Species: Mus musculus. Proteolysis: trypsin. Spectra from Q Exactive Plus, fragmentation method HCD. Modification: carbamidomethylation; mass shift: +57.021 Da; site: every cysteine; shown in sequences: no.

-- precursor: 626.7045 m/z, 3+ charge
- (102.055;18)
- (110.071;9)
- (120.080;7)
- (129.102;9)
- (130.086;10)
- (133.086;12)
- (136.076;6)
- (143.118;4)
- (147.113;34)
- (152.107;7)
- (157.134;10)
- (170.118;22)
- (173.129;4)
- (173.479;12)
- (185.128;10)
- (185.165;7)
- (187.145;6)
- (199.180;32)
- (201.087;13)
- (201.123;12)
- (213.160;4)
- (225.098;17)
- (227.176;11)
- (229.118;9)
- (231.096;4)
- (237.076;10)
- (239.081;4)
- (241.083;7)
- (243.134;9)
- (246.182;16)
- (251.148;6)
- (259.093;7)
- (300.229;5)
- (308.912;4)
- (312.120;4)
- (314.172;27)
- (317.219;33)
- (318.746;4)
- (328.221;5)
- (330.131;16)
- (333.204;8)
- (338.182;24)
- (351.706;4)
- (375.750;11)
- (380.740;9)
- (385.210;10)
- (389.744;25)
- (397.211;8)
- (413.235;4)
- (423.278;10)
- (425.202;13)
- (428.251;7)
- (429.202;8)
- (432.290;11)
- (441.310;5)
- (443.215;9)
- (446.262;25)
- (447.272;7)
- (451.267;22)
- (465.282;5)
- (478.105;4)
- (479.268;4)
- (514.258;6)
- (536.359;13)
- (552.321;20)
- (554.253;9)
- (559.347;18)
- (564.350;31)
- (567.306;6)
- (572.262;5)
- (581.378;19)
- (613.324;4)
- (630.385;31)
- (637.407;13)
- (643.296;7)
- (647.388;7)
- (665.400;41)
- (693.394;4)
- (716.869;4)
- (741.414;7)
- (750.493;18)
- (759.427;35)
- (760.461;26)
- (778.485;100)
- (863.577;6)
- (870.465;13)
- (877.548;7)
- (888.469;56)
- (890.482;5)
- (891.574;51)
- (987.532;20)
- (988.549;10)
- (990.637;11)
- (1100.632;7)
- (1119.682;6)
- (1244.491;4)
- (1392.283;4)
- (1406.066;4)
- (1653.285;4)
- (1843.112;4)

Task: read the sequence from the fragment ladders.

With a charge of 3+, the precursor at m/z 626.7045 amounts to 1877.092 Da as a neutral molecule.

Stepping through the y ions from the C-terminus, beginning from water plus a proton (19.018):
y1 147.113: +128.095 = K
y2 246.182: +99.069 = V
y3 317.219: +71.037 = A
y4 446.262: +129.043 = E
y5 559.347: +113.085 = L/I
y6 630.385: +71.038 = A
y7 759.427: +129.042 = E
y8 888.469: +129.042 = E
y9 987.532: +99.063 = V
y10 1100.632: +113.100 = L/I
From the final y ion to the full peptide (MH+): 777.47 = a gap, not read here

b-ion series, N-terminus onward, starting at 1.007 (a proton):
b2 227.176: +226.169 = perhaps L/I + L/I
b4 451.267: +224.091 = a mass that would fit H + S
b5 564.350: +113.083 = L/I
b? 778.485: +214.135 = a mass that would fit L/I + T
b? 891.574: +113.089 = L/I
b? 990.637: +99.063 = V
b? 1119.682: +129.045 = E

From these steps alone: (226.169 Da)(224.091 Da)L(214.135 Da)LVEEALEAVK. Leu and Ile weigh the same, so both are written L.

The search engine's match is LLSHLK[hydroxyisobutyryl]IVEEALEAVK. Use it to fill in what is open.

LL accounts for the 226.169 gap (calc. 226.168).
SH accounts for the 224.091 gap (calc. 224.091).
K[hydroxyisobutyryl] accounts for the 214.135 gap (calc. 214.132).
The peptide's calculated mass is 1877.087 Da.

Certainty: fairly confident, 90%
Assignments:
  778.485 b6+
  888.469 y8+
  891.574 b7+
  759.427 y7+
  147.113 y1+
  317.219 y3+
  199.180 a2+
  564.350 b5+
  630.385 y6+
  314.172 internal-EAL
  389.744 b6++
  446.262 y4+
  338.182 internal-LSH
  451.267 b4+
  987.532 y9+
  750.493 a6+
  102.055 imm. E
  559.347 y5+
  225.098 internal-SH
  246.182 y2+
  330.131 internal-EEA
  201.087 internal-EA
  536.359 a5+
  870.465 y8-H2O+
  201.123 internal-LS
  990.637 b8+
  227.176 b2+
  185.128 internal-AL
  385.210 internal-ALEA
  157.134 internal-AL-CO
  130.086 y1-NH3+
  229.118 internal-VE
  110.071 imm. H
  129.102 y1-H2O+
  243.134 internal-LE
  380.740 b6-H2O++
  443.215 internal-EEAL
  429.202 internal-VEEA
  185.165 internal-IV-CO
  741.414 y7-H2O+
  259.093 internal-EE
  241.083 internal-EE-H2O
  1100.632 y10+
  428.251 y4-H2O+
  863.577 a7+
  1119.682 b9+
  441.310 internal-LK[hydroxyisobutyryl]I
  328.221 internal-LK[hydroxyisobutyryl]
  300.229 internal-LK[hydroxyisobutyryl]-CO
  465.282 internal-HLK[hydroxyisobutyryl]
  173.129 internal-LS-CO
  231.096 internal-EE-CO
  213.160 internal-IV
  312.120 internal-EEA-H2O